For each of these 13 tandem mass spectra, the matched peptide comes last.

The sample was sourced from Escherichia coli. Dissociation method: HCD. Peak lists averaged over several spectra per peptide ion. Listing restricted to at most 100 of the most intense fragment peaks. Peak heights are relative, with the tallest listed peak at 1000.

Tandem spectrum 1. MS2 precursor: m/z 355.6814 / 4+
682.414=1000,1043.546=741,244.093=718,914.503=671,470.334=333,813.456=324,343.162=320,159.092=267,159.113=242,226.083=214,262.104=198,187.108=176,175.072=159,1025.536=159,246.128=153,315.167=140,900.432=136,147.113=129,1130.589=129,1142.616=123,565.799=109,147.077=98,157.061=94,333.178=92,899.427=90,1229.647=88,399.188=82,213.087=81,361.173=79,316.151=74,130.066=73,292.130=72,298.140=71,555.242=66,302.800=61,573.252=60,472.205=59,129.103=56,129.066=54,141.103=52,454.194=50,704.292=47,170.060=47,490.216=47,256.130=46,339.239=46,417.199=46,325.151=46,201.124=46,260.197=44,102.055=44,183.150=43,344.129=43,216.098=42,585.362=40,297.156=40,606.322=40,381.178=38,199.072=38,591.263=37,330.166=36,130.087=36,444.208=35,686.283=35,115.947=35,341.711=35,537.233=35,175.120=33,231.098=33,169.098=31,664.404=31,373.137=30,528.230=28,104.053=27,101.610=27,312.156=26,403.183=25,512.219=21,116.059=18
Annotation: 147.113 = y1+ | 260.197 = y2+ | 470.334 = y4+ | 585.362 = y5+ | 682.414 = y6+ | 341.711 = y6++ | 175.072 = b2+ | 262.104 = b3+ | 361.173 = b4+ | 490.216 = b5+ | 591.263 = b6+ | 129.103 = y1-H2O+ | 130.087 = y1-NH3+ | 339.239 = y3-H2O+ | 664.404 = y6-H2O+ | 157.061 = b2-H2O+ | 244.093 = b3-H2O+ | 343.162 = b4-H2O+ | 472.205 = b5-H2O+ | 573.252 = b6-H2O+ | 147.077 = a2+ | 333.178 = a4+ | 298.140 = SVE-H2O internal | 312.156 = VET-H2O internal | 316.151 = SVE internal | 330.166 = VET internal | 403.183 = SSVE internal | 417.199 = SVET internal | 102.055 = imm(E) | 104.053 = imm(M)
Rank 1: SSSVETM(+15.99)PDLPLK
Match probability: 0.99
Modifications: oxidation on M7
Molecular formula: C60H102N14O23S
Share of listed intensity explained: 44%
Cleavages seen: 10 of 12
Taxon: Escherichia coli
Order not shown by the fragments: L10-P11

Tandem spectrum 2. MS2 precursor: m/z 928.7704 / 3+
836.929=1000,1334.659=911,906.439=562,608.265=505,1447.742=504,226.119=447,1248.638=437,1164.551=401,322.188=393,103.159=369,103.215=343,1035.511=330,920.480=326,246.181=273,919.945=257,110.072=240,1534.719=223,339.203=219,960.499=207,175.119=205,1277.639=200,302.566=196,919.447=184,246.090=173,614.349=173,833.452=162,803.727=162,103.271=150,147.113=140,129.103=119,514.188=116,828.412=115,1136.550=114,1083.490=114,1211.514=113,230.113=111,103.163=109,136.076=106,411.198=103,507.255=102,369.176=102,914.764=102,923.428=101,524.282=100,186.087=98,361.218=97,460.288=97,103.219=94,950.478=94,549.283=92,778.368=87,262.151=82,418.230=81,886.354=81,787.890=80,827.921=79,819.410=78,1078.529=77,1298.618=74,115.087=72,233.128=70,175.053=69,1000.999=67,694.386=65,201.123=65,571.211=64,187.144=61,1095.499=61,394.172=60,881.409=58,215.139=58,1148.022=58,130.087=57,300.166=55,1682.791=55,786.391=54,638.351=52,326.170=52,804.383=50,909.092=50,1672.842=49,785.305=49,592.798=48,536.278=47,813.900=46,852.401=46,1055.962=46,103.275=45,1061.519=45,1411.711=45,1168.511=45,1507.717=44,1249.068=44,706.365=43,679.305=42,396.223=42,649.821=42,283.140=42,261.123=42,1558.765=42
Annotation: 147.113 = y1+ | 246.181 = y2+ | 418.230 = y4+ | 614.349 = y6+ | 960.499 = y10+ | 549.283 = y11++ | 592.798 = y12++ | 1298.618 = y13+ | 649.821 = y13++ | 1411.711 = y14+ | 706.365 = y14++ | 787.890 = y15++ | 950.478 = y18++ | 1000.999 = y19++ | 1136.550 = y22++ | 1095.499 = b10+ | 129.103 = y1-H2O+ | 130.087 = y1-NH3+ | 110.072 = imm(H) | 136.076 = imm(Y)
Rank 1: MAMH(+42.01)GVDTPIDYLNSHGTSTPVGDVK
Match probability: 0.90
Modifications: acetylation on H4
Molecular formula: C119H186N32O41S2
Share of listed intensity explained: 15%
Cleavages seen: 14 of 25
Taxon: Escherichia coli
Order not shown by the fragments: M1-H4, G5-D7, P9-I10, G17-T20, P21-V22, G23-D24

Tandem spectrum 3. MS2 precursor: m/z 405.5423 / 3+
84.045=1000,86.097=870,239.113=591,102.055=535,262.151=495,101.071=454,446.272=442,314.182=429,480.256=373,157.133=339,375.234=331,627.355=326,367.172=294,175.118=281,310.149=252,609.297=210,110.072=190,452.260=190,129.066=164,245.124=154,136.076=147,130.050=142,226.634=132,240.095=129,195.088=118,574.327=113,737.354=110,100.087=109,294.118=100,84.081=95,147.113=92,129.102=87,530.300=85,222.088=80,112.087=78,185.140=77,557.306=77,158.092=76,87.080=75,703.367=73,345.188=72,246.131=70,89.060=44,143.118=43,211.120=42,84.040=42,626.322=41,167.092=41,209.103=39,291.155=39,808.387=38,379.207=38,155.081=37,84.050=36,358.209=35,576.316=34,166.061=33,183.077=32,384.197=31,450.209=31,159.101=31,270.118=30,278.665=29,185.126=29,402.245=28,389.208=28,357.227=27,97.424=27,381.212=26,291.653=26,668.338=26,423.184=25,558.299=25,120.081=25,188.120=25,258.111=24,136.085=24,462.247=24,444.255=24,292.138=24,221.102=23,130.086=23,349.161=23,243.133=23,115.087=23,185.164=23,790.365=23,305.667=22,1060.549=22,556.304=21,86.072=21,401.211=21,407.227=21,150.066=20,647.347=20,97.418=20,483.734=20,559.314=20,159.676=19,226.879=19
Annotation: 175.118 = y1+ | 262.151 = y2+ | 407.227 = y3+ | 239.113 = b2+ | 310.149 = b3+ | 367.172 = b4+ | 480.256 = b5+ | 609.297 = b6+ | 737.354 = b7+ | 808.387 = b8+ | 158.092 = y1-NH3+ | 245.124 = y2-NH3+ | 389.208 = y3-H2O+ | 221.102 = b2-H2O+ | 292.138 = b3-H2O+ | 349.161 = b4-H2O+ | 462.247 = b5-H2O+ | 211.120 = a2+ | 452.260 = a5+ | 379.207 = HAGI internal | 84.045 = imm(E-H2O) | 86.097 = imm(L/I) | 101.071 = imm(Q) | 102.055 = imm(E) | 110.072 = imm(H) | 112.087 = imm(R-NH3)
Rank 1: THAGIEQAI(+31.99)SR
Match probability: 0.99
Modifications: dioxidation on I9
Molecular formula: C49H83N17O19
Share of listed intensity explained: 55%
Cleavages seen: 9 of 10
Taxon: Escherichia coli
Order not shown by the fragments: T1-H2

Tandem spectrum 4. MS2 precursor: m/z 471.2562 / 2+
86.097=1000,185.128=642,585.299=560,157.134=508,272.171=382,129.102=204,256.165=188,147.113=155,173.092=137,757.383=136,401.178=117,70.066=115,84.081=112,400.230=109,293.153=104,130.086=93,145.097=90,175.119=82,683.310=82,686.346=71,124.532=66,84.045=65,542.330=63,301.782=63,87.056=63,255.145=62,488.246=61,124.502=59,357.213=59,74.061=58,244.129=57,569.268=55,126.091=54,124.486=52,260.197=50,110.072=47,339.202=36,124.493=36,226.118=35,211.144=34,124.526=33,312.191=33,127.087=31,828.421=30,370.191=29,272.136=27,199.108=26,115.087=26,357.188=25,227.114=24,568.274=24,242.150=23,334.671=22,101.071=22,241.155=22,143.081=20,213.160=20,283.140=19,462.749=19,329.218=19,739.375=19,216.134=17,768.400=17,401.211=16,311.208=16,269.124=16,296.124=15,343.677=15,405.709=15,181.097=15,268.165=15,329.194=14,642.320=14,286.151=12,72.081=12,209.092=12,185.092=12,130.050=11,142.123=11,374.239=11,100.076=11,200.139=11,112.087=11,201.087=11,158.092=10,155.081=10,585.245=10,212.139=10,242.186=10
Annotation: 175.119 = y1+ | 272.171 = y2+ | 401.211 = y3+ | 488.246 = y4+ | 585.299 = y5+ | 293.153 = y5++ | 686.346 = y6+ | 343.677 = y6++ | 757.383 = y7+ | 828.421 = y8+ | 185.128 = b2+ | 256.165 = b3+ | 357.213 = b4+ | 158.092 = y1-NH3+ | 255.145 = y2-NH3+ | 568.274 = y5-NH3+ | 334.671 = y6-H2O++ | 739.375 = y7-H2O+ | 370.191 = y7-H2O++ | 405.709 = y8-H2O++ | 339.202 = b4-H2O+ | 157.134 = a2+ | 329.218 = a4+ | 115.087 = AA-CO internal | 143.081 = AA internal | 145.097 = AT-CO internal | 155.081 = AT-H2O internal | 173.092 = AT internal | 181.097 = TP-H2O internal | 185.092 = PS internal | 199.108 = TP internal | 226.118 = AAT-H2O internal | 244.129 = AAT internal | 70.066 = imm(P) | 74.061 = imm(T) | 84.045 = imm(E-H2O) | 86.097 = imm(L/I) | 112.087 = imm(R-NH3)
Rank 1: LAATPSEPR
Match probability: 0.99
Modifications: none
Molecular formula: C40H68N12O14
Share of listed intensity explained: 70%
Cleavages seen: 8 of 8
Taxon: Escherichia coli
Order not shown by the fragments: none

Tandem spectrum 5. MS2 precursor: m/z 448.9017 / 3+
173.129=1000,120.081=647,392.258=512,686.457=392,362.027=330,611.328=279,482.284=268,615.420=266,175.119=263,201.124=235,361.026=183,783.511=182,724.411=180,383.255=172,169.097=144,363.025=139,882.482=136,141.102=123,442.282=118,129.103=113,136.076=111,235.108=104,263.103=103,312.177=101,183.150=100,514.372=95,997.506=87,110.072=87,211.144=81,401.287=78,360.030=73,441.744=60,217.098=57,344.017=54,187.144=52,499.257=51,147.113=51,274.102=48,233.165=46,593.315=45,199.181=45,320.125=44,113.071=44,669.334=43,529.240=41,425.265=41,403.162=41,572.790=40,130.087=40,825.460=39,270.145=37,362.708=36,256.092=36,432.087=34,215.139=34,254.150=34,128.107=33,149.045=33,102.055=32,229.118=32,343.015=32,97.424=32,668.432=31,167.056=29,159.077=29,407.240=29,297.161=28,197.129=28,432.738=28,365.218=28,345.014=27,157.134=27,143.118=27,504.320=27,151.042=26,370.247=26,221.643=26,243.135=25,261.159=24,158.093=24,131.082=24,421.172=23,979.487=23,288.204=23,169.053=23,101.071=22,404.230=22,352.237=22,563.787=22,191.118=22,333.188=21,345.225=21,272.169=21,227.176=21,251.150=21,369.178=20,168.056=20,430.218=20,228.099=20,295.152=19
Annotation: 175.119 = y1+ | 312.177 = y2+ | 425.265 = y3+ | 482.284 = y4+ | 611.328 = y5+ | 724.411 = y6+ | 362.708 = y6++ | 825.460 = y7+ | 882.482 = y8+ | 441.744 = y8++ | 997.506 = y9+ | 499.257 = y9++ | 572.790 = y10++ | 201.124 = b2+ | 158.093 = y1-NH3+ | 295.152 = y2-NH3+ | 404.230 = y7-H2O++ | 432.738 = y8-H2O++ | 979.487 = y9-H2O+ | 563.787 = y10-H2O++ | 173.129 = a2+ | 131.082 = GT-CO internal | 159.077 = GT internal | 187.144 = TL-CO internal | 197.129 = TL-H2O internal | 215.139 = TL internal | 233.165 = LF-CO internal | 235.108 = FD-CO internal | 243.135 = LQ(+0.98) internal | 251.150 = IH internal | 256.092 = DGT-H2O internal | 261.159 = LF internal | 263.103 = FD internal | 274.102 = DGT internal | 320.125 = FDG internal | 421.172 = FDGT internal | 110.072 = imm(H) | 120.081 = imm(F)
Rank 1: SLFDGTLQ(+0.98)GIHR
Match probability: 0.99
Modifications: deamidation on Q8
Molecular formula: C59H93N17O19
Share of listed intensity explained: 49%
Cleavages seen: 10 of 11
Taxon: Escherichia coli
Order not shown by the fragments: S1-L2

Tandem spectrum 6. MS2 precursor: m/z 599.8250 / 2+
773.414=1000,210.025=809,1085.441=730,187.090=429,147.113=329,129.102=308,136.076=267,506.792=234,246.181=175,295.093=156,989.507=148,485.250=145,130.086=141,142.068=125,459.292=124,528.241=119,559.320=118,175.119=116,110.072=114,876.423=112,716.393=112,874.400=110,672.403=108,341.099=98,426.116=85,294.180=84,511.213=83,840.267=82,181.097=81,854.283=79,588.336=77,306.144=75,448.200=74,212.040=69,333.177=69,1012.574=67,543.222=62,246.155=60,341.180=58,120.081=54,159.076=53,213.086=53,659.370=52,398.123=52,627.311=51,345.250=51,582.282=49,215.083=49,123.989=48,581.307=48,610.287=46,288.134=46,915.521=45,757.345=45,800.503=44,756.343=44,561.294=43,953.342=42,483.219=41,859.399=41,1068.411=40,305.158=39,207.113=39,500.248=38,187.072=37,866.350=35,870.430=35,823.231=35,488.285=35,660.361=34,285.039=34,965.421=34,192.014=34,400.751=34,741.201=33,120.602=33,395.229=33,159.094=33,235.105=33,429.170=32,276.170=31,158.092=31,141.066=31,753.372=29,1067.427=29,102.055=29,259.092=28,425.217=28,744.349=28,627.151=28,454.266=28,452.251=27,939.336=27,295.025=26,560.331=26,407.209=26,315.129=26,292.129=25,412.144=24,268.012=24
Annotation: 175.119 = y1+ | 246.155 = y2+ | 488.285 = y4+ | 559.320 = y5+ | 672.403 = y6+ | 800.503 = y7+ | 400.751 = y7++ | 915.521 = y8+ | 1012.574 = y9+ | 506.792 = y9++ | 187.072 = b2+ | 158.092 = y1-NH3+ | 159.076 = a2+ | 102.055 = imm(E) | 560.331 = y5+ M+1
Rank 1: GEPDKLAIEAR
Match probability: 0.90
Modifications: none
Molecular formula: C51H87N15O18
Share of listed intensity explained: 11%
Cleavages seen: 8 of 10
Taxon: Escherichia coli
Order not shown by the fragments: G1-E2, I8-E9

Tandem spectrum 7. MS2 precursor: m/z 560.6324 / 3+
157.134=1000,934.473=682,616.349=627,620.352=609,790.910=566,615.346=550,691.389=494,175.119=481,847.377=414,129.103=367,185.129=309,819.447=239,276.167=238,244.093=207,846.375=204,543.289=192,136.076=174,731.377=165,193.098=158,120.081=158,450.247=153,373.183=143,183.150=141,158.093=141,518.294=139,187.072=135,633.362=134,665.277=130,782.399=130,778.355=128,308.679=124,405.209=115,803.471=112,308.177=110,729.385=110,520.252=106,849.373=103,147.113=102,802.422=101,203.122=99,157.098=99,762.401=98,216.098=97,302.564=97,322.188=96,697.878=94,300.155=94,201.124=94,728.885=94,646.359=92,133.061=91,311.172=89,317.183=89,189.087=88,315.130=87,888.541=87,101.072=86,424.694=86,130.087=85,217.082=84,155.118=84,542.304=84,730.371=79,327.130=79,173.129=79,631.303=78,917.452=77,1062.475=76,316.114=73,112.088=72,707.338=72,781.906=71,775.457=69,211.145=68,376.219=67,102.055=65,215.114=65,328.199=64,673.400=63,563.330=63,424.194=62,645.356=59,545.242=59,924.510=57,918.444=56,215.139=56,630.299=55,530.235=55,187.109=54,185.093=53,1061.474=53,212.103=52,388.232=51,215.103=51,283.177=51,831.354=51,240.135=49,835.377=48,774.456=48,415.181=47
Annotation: 924.510 = y8+ | 633.362 = y11++ | 697.878 = y12++ | 762.401 = y13++ | 790.910 = y14++ | 157.098 = b2+ | 415.181 = b4+ | 781.906 = y14-H2O++ | 782.399 = y14-NH3++ | 129.103 = a2+ | 101.072 = imm(Q) | 102.055 = imm(E)
Rank 1: VGEEVEIVGIKETQK plus a sodium ion in place of a proton (+21.982 Da), site not determined
Match probability: 0.90

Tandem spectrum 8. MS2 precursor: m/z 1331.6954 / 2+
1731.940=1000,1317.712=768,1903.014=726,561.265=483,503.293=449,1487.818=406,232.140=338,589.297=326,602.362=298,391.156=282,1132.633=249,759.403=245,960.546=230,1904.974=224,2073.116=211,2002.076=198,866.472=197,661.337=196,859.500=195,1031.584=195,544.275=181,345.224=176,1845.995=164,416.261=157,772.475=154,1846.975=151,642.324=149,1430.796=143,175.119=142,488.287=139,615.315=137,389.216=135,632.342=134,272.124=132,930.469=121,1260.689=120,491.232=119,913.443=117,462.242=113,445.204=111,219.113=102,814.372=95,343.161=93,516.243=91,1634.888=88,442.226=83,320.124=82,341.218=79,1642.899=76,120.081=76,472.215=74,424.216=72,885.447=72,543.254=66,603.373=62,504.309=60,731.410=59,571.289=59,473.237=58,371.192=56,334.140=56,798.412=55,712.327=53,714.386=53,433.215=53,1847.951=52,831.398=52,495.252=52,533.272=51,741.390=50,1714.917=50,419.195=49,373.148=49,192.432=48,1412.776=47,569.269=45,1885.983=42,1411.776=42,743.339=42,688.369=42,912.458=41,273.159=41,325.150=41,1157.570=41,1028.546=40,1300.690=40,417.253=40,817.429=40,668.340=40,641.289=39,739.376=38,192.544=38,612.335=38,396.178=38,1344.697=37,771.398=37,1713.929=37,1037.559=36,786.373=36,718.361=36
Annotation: 175.119 = y1+ | 232.140 = y2+ | 345.224 = y3+ | 416.261 = y4+ | 503.293 = y5+ | 602.362 = y6+ | 772.475 = y8+ | 859.500 = y9+ | 960.546 = y10+ | 1031.584 = y11+ | 1132.633 = y12+ | 1260.689 = y13+ | 1317.712 = y14+ | 1430.796 = y15+ | 1487.818 = y16+ | 1634.888 = y17+ | 1731.940 = y18+ | 866.472 = y18++ | 1846.975 = y19+ | 1037.559 = y22++ | 272.124 = b3+ | 419.195 = b4+ | 589.297 = b6+ | 759.403 = b8+ | 1300.690 = y14-NH3+ | 1412.776 = y15-H2O+ | 1713.929 = y18-H2O+ | 1714.917 = y18-NH3+ | 1885.983 = y20-H2O+ | 1028.546 = y22-H2O++ | 472.215 = b5-H2O+ | 571.289 = b6-H2O+ | 642.324 = b7-H2O+ | 741.390 = b8-H2O+ | 798.412 = b9-H2O+ | 913.443 = b10-H2O+ | 1157.570 = b12-H2O+ | 731.410 = a8+ | 219.113 = FA internal | 320.124 = GDF internal | 334.140 = DFA internal | 341.218 = AVAV internal | 343.161 = AVGN(+0.98) internal | 389.216 = FAVA internal | 391.156 = GDFA internal | 433.215 = DFAV internal | 120.081 = imm(F) | 603.373 = y6+ M+1 | 1847.951 = y19+ M+1
Rank 1: VGDFAVAVGN(+0.98)PFGLGQTATSGIVSALGR
Match probability: 0.99
Modifications: deamidation on N10
Molecular formula: C118H188N32O38
Share of listed intensity explained: 62%
Cleavages seen: 22 of 27
Taxon: Escherichia coli
Order not shown by the fragments: V1-D3, A5-V6, A7-V8, G21-I22

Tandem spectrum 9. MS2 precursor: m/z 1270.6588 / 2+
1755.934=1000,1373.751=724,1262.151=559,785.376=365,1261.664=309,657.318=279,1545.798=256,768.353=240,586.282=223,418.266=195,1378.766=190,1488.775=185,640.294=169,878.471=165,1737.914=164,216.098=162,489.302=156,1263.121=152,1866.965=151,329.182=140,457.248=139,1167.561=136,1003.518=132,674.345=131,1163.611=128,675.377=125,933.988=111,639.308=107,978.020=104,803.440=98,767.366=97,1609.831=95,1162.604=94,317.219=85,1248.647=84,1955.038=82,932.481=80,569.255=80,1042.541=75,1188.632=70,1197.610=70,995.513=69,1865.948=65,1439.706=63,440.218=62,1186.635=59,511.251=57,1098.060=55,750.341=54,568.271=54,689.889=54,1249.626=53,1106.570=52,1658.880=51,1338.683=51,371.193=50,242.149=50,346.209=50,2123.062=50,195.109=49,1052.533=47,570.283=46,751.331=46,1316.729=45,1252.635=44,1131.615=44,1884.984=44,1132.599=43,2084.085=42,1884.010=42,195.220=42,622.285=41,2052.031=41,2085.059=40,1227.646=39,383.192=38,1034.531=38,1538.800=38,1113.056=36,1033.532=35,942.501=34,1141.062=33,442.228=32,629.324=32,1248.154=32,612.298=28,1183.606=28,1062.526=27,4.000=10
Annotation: 317.219 = y3+ | 418.266 = y4+ | 489.302 = y5+ | 675.377 = y6+ | 803.440 = y7+ | 932.481 = y8+ | 1003.518 = y9+ | 1488.775 = y13+ | 1545.798 = y14+ | 1658.880 = y15+ | 1755.934 = y16+ | 878.471 = y16++ | 1884.010 = y17+ | 942.501 = y17++ | 1955.038 = y18+ | 978.020 = y18++ | 2084.085 = y19+ | 1042.541 = y19++ | 1106.570 = y20++ | 216.098 = b2+ | 329.182 = b3+ | 586.282 = b5+ | 657.318 = b6+ | 785.376 = b7+ | 995.513 = b9+ | 1052.533 = b10+ | 1865.948 = b17+ | 2052.031 = b18+ | 2123.062 = b19+ | 1141.062 = b21++ | 1197.610 = b22++ | 1866.965 = y17-NH3+ | 933.988 = y17-NH3++ | 1033.532 = y19-H2O++ | 1098.060 = y20-NH3++ | 440.218 = b4-NH3+ | 568.271 = b5-H2O+ | 569.255 = b5-NH3+ | 639.308 = b6-H2O+ | 640.294 = b6-NH3+ | 767.366 = b7-H2O+ | 768.353 = b7-NH3+ | 1034.531 = b10-H2O+ | 629.324 = a6+ | 1261.664 = precursor-H2O++ | 1262.151 = precursor-NH3++ | 242.149 = LQ internal | 371.193 = LQE internal | 442.228 = LQEA internal | 1884.984 = y17+ M+1 | 2085.059 = y19+ M+1
Rank 1: TNLQEAQPLGNGKK(+58.01)AEQWATGLK
Match probability: 0.98
Modifications: carboxymethylation on K14
Molecular formula: C110H178N32O37
Share of listed intensity explained: 68%
Cleavages seen: 18 of 22
Taxon: Escherichia coli
Order not shown by the fragments: T1-N2, N11-K14

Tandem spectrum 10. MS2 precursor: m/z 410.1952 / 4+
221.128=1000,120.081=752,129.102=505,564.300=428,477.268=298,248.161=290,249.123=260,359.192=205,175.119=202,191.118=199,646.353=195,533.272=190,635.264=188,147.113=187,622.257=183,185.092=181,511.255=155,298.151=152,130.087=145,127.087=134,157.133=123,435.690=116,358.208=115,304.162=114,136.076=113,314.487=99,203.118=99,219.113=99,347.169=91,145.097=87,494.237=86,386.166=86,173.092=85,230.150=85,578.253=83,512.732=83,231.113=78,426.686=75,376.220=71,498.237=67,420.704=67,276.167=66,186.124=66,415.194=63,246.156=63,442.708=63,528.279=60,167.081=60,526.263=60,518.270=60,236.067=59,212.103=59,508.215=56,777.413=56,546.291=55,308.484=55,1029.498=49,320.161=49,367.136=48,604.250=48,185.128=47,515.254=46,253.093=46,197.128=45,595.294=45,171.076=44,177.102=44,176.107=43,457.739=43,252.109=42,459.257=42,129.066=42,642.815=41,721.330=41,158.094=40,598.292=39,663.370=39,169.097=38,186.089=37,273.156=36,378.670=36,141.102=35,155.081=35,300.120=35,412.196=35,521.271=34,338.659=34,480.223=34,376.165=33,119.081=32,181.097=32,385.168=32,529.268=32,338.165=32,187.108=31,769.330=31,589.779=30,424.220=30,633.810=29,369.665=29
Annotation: 147.113 = y1+ | 248.161 = y2+ | 376.220 = y3+ | 477.268 = y4+ | 564.300 = y5+ | 663.370 = y6+ | 777.413 = y7+ | 457.739 = y8++ | 1029.498 = y9+ | 515.254 = y9++ | 249.123 = b2+ | 320.161 = b3+ | 129.102 = y1-H2O+ | 130.087 = y1-NH3+ | 230.150 = y2-H2O+ | 358.208 = y3-H2O+ | 359.192 = y3-NH3+ | 459.257 = y4-H2O+ | 546.291 = y5-H2O+ | 231.113 = b2-H2O+ | 221.128 = a2+ | 145.097 = AT-CO internal | 155.081 = AT-H2O internal | 169.097 = VS-H2O internal | 173.092 = AT internal | 187.108 = VS internal | 191.118 = FA-CO internal | 219.113 = FA internal | 252.109 = HN internal | 253.093 = DH internal | 367.136 = DHN internal | 120.081 = imm(F)
Rank 1: TFATM(+57.02)DHNVSTQTK
Match probability: 0.98
Modifications: carbamidomethylation on M5
Molecular formula: C68H108N20O25S
Share of listed intensity explained: 53%
Cleavages seen: 11 of 13
Taxon: Escherichia coli
Order not shown by the fragments: T1-F2, T4-M5

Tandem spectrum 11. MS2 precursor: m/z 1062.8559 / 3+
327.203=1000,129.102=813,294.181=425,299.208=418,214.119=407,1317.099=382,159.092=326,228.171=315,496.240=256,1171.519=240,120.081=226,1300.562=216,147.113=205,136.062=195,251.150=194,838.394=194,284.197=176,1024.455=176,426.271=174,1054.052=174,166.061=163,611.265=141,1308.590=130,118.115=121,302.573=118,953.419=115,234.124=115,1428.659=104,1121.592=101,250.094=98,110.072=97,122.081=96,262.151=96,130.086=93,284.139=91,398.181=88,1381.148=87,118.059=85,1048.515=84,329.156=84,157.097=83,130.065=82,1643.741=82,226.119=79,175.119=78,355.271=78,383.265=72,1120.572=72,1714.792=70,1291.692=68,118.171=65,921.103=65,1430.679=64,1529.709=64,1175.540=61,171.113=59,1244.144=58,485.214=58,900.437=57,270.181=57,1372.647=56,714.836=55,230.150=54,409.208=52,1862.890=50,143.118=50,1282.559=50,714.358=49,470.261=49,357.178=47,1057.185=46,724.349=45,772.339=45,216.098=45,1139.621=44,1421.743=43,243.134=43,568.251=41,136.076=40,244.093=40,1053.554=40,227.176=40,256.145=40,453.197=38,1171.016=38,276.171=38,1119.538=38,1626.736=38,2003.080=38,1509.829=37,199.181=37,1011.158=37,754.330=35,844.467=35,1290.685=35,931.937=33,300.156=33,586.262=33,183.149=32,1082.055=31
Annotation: 147.113 = y1+ | 294.181 = y2+ | 409.208 = y3+ | 496.240 = y4+ | 611.265 = y5+ | 724.349 = y6+ | 838.394 = y7+ | 953.419 = y8+ | 1024.455 = y9+ | 1171.519 = y10+ | 586.262 = y10++ | 1300.562 = y11+ | 1428.659 = y12+ | 714.836 = y12++ | 1529.709 = y13+ | 1643.741 = y14+ | 1714.792 = y15+ | 1175.540 = y20++ | 1317.099 = y22++ | 1381.148 = y23++ | 1430.679 = y24++ | 157.097 = b1+ | 214.119 = b2+ | 327.203 = b3+ | 426.271 = b4+ | 1139.621 = b10+ | 1082.055 = b18++ | 130.086 = y1-NH3+ | 276.171 = y2-H2O+ | 1282.559 = y11-H2O+ | 1626.736 = y14-NH3+ | 1308.590 = y22-NH3++ | 129.102 = a1+ | 299.208 = a3+ | 1057.185 = precursor-NH3+++ | 143.118 = GI-CO internal | 171.113 = GI internal | 216.098 = NT internal | 228.171 = VK internal | 230.150 = TK internal | 256.145 = PW-CO internal | 270.181 = GIV internal | 284.139 = PW internal | 398.181 = PWN internal | 485.214 = PWNS internal | 772.339 = PWNSTW internal | 120.081 = imm(F) | 159.092 = imm(W)
Rank 1: (+43.01)-LGIVKPWNSTWFANTKEFADNLDSDFK
Match probability: 0.99
Modifications: carbamylation on the N-terminus
Molecular formula: C147H212N36O44
Share of listed intensity explained: 68%
Cleavages seen: 22 of 26
Taxon: Escherichia coli
Order not shown by the fragments: P6-W7, N8-T10, W11-F12

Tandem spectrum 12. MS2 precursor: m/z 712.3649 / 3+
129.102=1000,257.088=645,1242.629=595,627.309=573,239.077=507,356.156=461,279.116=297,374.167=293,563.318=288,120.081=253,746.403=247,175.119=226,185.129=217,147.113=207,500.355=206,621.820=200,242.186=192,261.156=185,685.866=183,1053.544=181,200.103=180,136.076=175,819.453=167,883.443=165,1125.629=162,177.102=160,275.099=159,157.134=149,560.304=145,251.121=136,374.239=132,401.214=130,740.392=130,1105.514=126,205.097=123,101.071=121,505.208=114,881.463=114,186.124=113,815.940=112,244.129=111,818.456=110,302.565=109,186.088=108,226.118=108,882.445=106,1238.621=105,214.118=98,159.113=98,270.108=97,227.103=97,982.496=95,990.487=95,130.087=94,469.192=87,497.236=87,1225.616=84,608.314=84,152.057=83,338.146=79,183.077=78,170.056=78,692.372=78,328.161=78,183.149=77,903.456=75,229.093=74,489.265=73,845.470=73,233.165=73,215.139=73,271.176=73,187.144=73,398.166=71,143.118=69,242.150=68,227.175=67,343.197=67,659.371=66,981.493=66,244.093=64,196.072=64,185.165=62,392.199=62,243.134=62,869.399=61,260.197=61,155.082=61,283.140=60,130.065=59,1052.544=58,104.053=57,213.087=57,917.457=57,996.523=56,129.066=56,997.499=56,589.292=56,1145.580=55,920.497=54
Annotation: 147.113 = y1+ | 261.156 = y2+ | 374.239 = y3+ | 489.265 = y4+ | 560.304 = y5+ | 659.371 = y6+ | 746.403 = y7+ | 845.470 = y8+ | 1145.580 = y11+ | 1242.629 = y12+ | 621.820 = y12++ | 685.866 = y13++ | 815.940 = y15++ | 881.463 = y16++ | 275.099 = b3+ | 374.167 = b4+ | 505.208 = b5+ | 129.102 = y1-H2O+ | 130.087 = y1-NH3+ | 244.129 = y2-NH3+ | 1225.616 = y12-NH3+ | 257.088 = b3-H2O+ | 356.156 = b4-H2O+ | 270.108 = PGD internal | 392.199 = MFL internal | 398.166 = PGDQ internal | 497.236 = PGDQV internal | 101.071 = imm(Q) | 104.053 = imm(M) | 120.081 = imm(F)
Rank 1: GSS(+43.01)VMFLKPGDQVSVADLNK
Match probability: 0.99
Modifications: carbamylation on S3
Molecular formula: C92H151N25O31S
Share of listed intensity explained: 43%
Cleavages seen: 14 of 19
Taxon: Escherichia coli
Order not shown by the fragments: G1-S3, F6-L7, G10-Q12

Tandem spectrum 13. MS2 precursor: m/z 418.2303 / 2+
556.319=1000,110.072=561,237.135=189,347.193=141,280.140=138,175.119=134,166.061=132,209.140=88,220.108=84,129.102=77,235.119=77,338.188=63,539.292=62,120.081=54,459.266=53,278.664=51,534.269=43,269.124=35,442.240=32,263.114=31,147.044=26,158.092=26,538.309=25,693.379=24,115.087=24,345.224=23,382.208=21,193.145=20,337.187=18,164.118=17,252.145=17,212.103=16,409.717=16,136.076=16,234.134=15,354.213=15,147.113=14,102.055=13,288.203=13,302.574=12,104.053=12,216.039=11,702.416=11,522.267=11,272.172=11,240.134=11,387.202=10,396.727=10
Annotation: 175.119 = y1+ | 288.203 = y2+ | 345.224 = y3+ | 459.266 = y4+ | 556.319 = y5+ | 278.664 = y5++ | 693.379 = y6+ | 347.193 = y6++ | 280.140 = b2+ | 158.092 = y1-NH3+ | 442.240 = y4-NH3+ | 539.292 = y5-NH3+ | 115.087 = a1+ | 252.145 = a2+ | 409.717 = precursor-NH3++ | 212.103 = PN internal | 235.119 = HP internal | 269.124 = PNG internal | 382.208 = PNGI internal | 110.072 = imm(H)
Rank 1: (+43.01)-VHPNGIR
Match probability: 0.99
Modifications: carbamylation on the N-terminus
Molecular formula: C35H58N14O10
Share of listed intensity explained: 70%
Cleavages seen: 6 of 6
Taxon: Escherichia coli
Order not shown by the fragments: none